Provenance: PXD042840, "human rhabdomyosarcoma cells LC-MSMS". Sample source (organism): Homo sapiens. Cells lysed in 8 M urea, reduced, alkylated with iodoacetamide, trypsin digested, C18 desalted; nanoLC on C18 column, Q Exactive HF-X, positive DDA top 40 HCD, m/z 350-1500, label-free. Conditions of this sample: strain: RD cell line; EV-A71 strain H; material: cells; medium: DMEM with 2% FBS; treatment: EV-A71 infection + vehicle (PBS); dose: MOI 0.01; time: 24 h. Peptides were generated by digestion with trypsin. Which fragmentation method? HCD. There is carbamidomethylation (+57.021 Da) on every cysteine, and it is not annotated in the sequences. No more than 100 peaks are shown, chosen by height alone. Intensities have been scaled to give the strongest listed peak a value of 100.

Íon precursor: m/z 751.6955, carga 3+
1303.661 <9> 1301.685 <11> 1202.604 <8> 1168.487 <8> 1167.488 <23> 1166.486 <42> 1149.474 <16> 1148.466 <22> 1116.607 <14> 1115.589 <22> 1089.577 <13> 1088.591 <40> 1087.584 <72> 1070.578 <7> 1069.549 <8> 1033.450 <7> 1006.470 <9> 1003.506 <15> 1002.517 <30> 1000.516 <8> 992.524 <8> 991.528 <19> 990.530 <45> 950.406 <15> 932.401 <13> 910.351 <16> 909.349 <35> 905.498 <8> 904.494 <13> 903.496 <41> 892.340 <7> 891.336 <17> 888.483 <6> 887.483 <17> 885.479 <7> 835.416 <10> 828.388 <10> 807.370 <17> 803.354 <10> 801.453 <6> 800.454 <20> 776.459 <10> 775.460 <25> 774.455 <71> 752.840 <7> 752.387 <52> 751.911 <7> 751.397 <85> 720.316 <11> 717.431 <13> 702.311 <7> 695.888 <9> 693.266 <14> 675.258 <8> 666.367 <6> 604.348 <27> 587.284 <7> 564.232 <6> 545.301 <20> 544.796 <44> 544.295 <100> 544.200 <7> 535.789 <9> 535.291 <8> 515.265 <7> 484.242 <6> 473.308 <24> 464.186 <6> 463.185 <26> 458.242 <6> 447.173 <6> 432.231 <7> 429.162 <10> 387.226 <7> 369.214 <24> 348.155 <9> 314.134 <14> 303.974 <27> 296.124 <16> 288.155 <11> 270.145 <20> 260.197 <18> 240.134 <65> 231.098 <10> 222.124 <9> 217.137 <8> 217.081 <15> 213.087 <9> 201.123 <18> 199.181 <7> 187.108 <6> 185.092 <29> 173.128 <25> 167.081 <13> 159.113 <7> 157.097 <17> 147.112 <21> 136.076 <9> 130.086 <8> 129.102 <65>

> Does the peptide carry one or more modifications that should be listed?
No reportable modification.

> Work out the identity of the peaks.
147.11  y1
260.20  y2
473.31  y4
604.35  y5
717.43  y6
774.46  y7
903.50  y8
990.53  y9
1087.58  y10
544.30  y10^2
1202.60  y11
1303.66  y12
720.32  b6
950.41  b8
1166.49  b10
129.10  y1-18
130.09  y1-17
885.48  y8-18
535.29  y10-18^2
240.13  b2-18
587.28  b5-18
702.31  b6-18
803.35  b7-18
932.40  b8-18
1033.45  b9-18
1148.47  b10-18
157.10  int(PS-28)
167.08  int(PS-18)
185.09  int(PS)
213.09  int(DP)
217.08  int(DT)
231.10  int(TE)
296.12  int(TDP-18)
314.13  int(TDP)
348.16  int(PSY)
429.16  int(DPSE)
447.17  int(DTET)
458.24  int(LMNV)
463.19  int(PSYD)
484.24  int(PSEGL)
564.23  int(PSYDT)
136.08  imm(Y)
464.19  int(PSYD) iso1
535.79  y10-18^2 iso1
544.80  y10^2 iso1
545.30  y10^2 iso2
775.46  y7 iso1
776.46  y7 iso2
904.49  y8 iso1
905.50  y8 iso2
991.53  y9 iso1
992.52  y9 iso2
1088.59  y10 iso1
1149.47  b10-18 iso1
1167.49  b10 iso1
1168.49  b10 iso2

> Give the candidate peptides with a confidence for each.
EKPSYDTETDPSEGLMNVLK
Reliability: 99%
Likely also present: SISVIDSPGILSGEK (2+, m/z 751.41): b2 201.12, b3 288.16, b4 387.23, y8 800.45, y9 887.48, y10 1002.52, y11 1115.59